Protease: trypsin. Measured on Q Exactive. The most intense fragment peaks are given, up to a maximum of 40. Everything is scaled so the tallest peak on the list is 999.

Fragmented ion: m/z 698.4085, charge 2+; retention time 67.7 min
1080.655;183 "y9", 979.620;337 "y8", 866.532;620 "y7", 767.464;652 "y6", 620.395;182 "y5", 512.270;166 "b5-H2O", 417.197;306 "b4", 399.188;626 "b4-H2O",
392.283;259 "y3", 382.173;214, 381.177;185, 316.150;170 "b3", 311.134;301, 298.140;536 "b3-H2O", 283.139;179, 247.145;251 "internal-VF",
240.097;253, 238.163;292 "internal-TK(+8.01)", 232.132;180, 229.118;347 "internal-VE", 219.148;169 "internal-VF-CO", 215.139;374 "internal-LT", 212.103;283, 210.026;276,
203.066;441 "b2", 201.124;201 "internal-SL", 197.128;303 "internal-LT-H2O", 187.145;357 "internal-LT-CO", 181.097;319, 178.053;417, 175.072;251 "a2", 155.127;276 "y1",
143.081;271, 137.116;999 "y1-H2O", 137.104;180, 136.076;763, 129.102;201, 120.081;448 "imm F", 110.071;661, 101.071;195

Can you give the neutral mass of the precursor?
1394.802 Da = 2 × (m/z − 1.00728).

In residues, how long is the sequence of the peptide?
12 amino acid residues.

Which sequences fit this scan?
1) DSLTLVFVETK(+8.01)K(+8.01), probability 99%

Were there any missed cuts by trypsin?
No missed cleavages.

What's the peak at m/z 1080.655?
m/z 1080.655 = y9; the last 9 residues (TLVFVETKK), charge 1+.

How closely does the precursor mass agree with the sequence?
Referenced to the computed m/z of 698.4069, the error is +2.3 ppm.

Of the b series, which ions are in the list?
b2, b3 and b4.